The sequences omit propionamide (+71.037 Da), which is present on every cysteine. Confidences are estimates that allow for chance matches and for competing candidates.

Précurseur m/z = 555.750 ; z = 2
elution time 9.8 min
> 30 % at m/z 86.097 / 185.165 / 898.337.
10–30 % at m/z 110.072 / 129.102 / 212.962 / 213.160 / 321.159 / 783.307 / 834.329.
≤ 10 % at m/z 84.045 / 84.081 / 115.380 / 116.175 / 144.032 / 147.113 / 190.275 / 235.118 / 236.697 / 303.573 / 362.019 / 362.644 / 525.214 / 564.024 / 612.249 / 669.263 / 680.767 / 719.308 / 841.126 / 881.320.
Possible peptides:
- VIDNGSGM[Oxidation]CK - 99%
Calculated monoisotopic mass: 1109.4845 Da
Cleavages seen: 7 of 9
Protein match: Actin, cytoplasmic 2 (ACTG1, P63258)
Position in protein: 9-18
Taxon: Bos taurus
Observed mass: 1109.485 Da
Cleavage: one end was not made by the enzyme
Order not shown by the fragments: V1-I2, G7-M8
Assigned peaks: immonium K-NH3 = 84.081, immonium L/I = 86.097, y1-H2O = 129.102, y1 = 147.113, a2 = 185.165, b2 = 213.160, y2 = 321.159, y4 = 525.214, y5 = 612.249, y6 = 669.263, y7-CH4SO = 719.308, y7 = 783.307, y8-NH3 = 881.320, y8 = 898.337

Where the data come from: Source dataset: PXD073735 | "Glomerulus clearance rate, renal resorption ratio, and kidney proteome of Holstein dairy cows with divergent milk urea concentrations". Species: Bos taurus. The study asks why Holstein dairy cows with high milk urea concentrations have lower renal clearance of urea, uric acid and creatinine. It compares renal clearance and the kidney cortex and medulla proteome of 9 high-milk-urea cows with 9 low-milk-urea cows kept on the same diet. Recorded for this sample: strain: German Holstein; material: kidney cortex and medulla; medium: total mixed ration, 15% crude protein. Protease used: trypsin. MS used: Q Exactive HF.